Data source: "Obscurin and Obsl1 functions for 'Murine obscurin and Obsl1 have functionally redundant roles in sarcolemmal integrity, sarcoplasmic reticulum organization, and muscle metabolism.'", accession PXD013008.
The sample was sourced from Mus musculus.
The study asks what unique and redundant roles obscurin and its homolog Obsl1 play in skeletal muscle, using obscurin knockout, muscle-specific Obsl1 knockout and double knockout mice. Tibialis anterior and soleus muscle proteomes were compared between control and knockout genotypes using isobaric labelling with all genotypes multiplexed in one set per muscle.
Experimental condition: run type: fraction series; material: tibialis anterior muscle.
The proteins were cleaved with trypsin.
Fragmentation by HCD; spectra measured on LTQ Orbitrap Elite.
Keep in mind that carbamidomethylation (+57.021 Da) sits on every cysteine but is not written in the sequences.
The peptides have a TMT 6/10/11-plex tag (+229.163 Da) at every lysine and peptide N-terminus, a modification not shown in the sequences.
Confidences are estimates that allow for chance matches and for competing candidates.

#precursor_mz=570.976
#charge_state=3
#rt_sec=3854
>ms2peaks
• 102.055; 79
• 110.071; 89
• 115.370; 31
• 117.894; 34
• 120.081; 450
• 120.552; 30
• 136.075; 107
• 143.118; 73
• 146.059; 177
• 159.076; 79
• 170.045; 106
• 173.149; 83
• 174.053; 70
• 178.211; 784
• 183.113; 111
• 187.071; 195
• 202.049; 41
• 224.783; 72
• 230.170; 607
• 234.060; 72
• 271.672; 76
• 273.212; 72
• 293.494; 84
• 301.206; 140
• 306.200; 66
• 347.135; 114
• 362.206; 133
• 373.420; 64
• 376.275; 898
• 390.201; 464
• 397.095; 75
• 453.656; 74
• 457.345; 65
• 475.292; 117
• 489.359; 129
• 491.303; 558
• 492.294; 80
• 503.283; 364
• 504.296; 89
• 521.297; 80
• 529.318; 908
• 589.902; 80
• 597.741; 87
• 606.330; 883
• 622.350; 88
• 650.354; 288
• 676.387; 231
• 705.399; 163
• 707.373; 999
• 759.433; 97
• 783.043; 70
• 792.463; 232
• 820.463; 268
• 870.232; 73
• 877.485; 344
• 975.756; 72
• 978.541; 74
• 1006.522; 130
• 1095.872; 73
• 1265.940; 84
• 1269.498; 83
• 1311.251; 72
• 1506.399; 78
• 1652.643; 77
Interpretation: CLFGLGEVDDK, 0.99
Molecular formula: C70[13C]8H125N15[15N]2O23S | Intensity explained: 58% | Bond coverage: 10 of 10 | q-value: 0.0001 | Source protein: Kelch-like protein 41 (Klhl41, A2AUC9) | Taxon: Mus musculus | Measured neutral mass: 1709.906 Da | Residues the ladder does not order: none
Annotation: imm. E at 102.055; imm. F at 120.081; int GE-CO at 159.076; int GE at 187.071; whole tag at 230.170; a(1) at 362.206; y(1) at 376.275; b(1) at 390.201; a(2) at 475.292; y(2) at 491.303; b(2) at 503.283; y(3) at 606.330; b(3) at 650.354; y(4) at 705.399; b(4) at 707.373; a(5) at 792.463; b(5) at 820.463; b(6) at 877.485; b(7) at 1006.522